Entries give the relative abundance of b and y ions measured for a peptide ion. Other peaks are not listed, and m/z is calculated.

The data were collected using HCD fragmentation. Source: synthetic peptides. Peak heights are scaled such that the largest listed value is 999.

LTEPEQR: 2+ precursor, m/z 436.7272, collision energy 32
175.119	113	y1
215.139	173	b2
265.140	148	y4^2
303.178	205	y2
380.185	12	y6^2
432.220	53	y3
529.273	999	y4
658.315	502	y5
759.363	308	y6

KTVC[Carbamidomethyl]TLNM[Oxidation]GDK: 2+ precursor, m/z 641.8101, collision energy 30
147.113	541	y1
230.150	245	b2
319.161	243	y3
329.218	191	b3
466.197	198	y4
568.757	57	b10^2
580.240	294	y5
693.324	229	y6
794.371	415	y7
954.402	898	y8
1021.481	91	b9
1053.470	779	y9
1136.507	401	b10
1154.518	999	y10

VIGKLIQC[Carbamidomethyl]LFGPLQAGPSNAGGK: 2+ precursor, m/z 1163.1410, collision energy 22
261.156	137	y3
332.193	87	y4
398.276	92	b4
446.236	86	y5
511.360	163	b5
624.444	352	b6
630.321	123	y7
687.342	462	y8
752.503	160	b7
758.379	327	y9
886.438	212	y10
912.534	115	b8
1025.618	361	b9
1057.065	167	y21^2
1096.575	451	y12
1153.596	999	y13
1172.686	766	b10
1229.708	363	b11
1300.664	340	y14
1439.844	107	b13
1567.903	245	b14
1638.940	155	b15
1695.961	132	b16
1701.838	114	y17
1814.922	94	y18

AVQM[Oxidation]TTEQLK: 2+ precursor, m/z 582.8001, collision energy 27
147.113	272	y1
171.113	351	b2
260.197	102	y2
299.171	266	b3
388.255	59	y3
446.207	119	b4
497.747	999	y8^2
517.298	166	y4
547.282	162	y9^2
618.346	211	y5
719.393	439	y6
866.429	537	y7
994.487	487	y8
1018.487	52	b9

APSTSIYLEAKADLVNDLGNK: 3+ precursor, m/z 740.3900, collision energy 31
147.113	159	y1
169.097	647	b2
256.129	208	b3
261.156	214	y2
318.177	406	y3
357.177	114	b4
431.261	593	y4
444.209	108	b5
546.288	191	y5
557.293	42	b6
581.311	47	b11^2
593.825	121	y11^2
629.344	360	y12^2
660.331	626	y6
674.343	41	b13^2
693.865	181	y13^2
720.356	47	b7
750.407	334	y14^2
759.400	383	y7
831.938	670	y15^2
833.440	129	b8
872.484	361	y8
888.481	408	y16^2
931.997	546	y17^2
962.483	128	b9
982.520	444	y18^2
987.511	497	y9
1026.036	999	y19^2
1058.548	793	y10
1074.563	110	y20^2
1186.643	258	y11
1257.680	201	y12
1386.722	156	y13

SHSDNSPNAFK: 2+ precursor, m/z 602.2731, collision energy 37
147.113	369	y1
225.098	999	b2
294.181	116	y2
312.130	60	b3
365.218	96	y3
427.157	69	b4
576.314	176	y5
628.232	186	b6
663.346	61	y6
777.389	111	y7
892.416	114	y8
979.448	274	y9